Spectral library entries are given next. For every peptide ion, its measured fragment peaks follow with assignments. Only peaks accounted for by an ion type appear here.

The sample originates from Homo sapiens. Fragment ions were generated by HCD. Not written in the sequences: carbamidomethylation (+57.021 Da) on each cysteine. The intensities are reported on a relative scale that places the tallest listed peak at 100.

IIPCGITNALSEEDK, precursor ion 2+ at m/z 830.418
129.102;55 y1-H2O,130.086;17 y1-NH3,133.043;21 Imm-C(cam),147.113;39 y1,199.181;99 a2,215.139;6 int IT,216.098;9 int TN,217.082;11 int SE,218.059;25 int CG,227.176;17 b2
230.096;88 int PC-CO,244.129;7 y2-H2O,258.091;86 int PC,262.140;44 y2,287.135;19 int TNA,299.171;11 int NAL,315.112;100 int PCG,331.144;18 int CGI,346.124;6 int SEE,373.172;25 y3-H2O
391.182;19 y3,428.196;39 int IPCG,461.149;8 int SEED,502.213;9 y4-H2O,520.225;22 y4,529.245;8 int PCGIT,589.244;6 y5-H2O,607.257;66 y5,643.287;10 int PCGITN,720.342;36 y6
791.380;31 y7,888.398;5 y8-NH3,905.422;28 y8,1006.469;65 y9,1119.557;7 y10,1176.575;42 y11,1336.612;14 y12,1433.651;8 y13
Conf.: 0.99